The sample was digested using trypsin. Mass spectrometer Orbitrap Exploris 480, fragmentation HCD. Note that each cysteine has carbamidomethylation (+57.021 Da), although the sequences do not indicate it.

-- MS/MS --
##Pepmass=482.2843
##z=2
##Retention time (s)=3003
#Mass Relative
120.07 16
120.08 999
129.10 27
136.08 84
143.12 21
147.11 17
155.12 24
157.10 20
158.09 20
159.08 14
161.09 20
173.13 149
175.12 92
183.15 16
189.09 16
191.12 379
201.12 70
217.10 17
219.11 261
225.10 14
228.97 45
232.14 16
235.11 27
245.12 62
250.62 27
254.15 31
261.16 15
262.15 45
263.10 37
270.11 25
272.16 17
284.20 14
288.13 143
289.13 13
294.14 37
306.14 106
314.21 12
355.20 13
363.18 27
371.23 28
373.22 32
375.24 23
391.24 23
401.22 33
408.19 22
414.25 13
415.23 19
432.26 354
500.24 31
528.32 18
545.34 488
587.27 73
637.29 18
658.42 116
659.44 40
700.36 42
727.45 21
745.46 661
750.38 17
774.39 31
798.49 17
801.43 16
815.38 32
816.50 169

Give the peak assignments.
175.12 y1 +R
262.15 y2 +S
375.24 y3 +I
432.26 y4 +G
545.34 y5 +L
658.42 y6 +I
745.46 y7 +S
816.50 y8 +A
219.11 b2 +FA
306.14 b3 +S
158.09 y1-NH3
245.12 y2-NH3
414.25 y4-H2O
415.23 y4-NH3
528.32 y5-NH3
727.45 y7-H2O
798.49 y8-H2O
288.13 b3-H2O
401.22 b4-H2O
191.12 a2
159.08 AS internal
173.13 SI-CO internal
201.12 SI internal
254.15 ASI-H2O internal
272.16 ASI internal
284.20 ILG internal
314.21 SIL internal
371.23 SILG internal
120.08 immonium F

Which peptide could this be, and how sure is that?
FASILGISR - 0.99

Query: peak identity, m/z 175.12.
Peak at m/z 175.12, assigned y1: the last residue (R), charge 1+.

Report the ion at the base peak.
The peak at m/z 120.08 is the ion immonium F, which here means the immonium ion of phenylalanine.